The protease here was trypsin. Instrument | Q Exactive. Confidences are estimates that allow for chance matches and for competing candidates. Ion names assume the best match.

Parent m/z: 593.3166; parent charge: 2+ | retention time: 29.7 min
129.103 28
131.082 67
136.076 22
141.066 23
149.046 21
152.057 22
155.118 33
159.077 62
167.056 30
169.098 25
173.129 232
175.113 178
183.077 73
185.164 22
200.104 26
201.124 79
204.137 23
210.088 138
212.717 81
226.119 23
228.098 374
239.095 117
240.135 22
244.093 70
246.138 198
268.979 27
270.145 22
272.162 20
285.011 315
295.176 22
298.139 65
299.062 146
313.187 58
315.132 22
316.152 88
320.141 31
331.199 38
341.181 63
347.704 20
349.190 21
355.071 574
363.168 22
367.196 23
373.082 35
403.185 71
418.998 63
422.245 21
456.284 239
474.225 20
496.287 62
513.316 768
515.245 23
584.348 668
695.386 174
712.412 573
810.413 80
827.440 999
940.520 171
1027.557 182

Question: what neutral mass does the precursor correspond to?
Subtract 1.00728 from the m/z and multiply the result by 2: 1184.619 Da.

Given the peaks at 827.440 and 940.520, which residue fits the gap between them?
The gap amounts to 113.080; the matching residue is leucine or isoleucine (L/I) at residue mass 113.084.

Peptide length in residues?
12 amino acid residues.

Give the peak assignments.
131.082 (a2), 141.066 (b2-H2O), 159.077 (b2), 173.129 (int SL-CO), 200.104 (int QA), 201.124 (int SL), 226.119 (int AGP), 228.098 (b3-H2O), 244.093 (int DQ), 298.139 (int SLD-H2O), 315.132 (int DQA), 316.152 (int SLD), 341.181 (b4-H2O), 403.185 (int SSLD), 474.225 (b5), 496.287 (y5-NH3), 513.316 (y5), 584.348 (y6), 695.386 (y7-NH3), 712.412 (y7), 810.413 (y8-NH3), 827.440 (y8), 940.520 (y9), 1027.557 (y10)

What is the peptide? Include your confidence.
ASSLDQAGPIAR
Match confidence: very strong, 99%

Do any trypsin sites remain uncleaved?
Zero missed sites.

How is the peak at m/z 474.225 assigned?
The peak at m/z 474.225 is the ion b5, which here means the first 5 residues (ASSLD), charge 1+.

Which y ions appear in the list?
y5, y6, y7, y8, y9 and y10.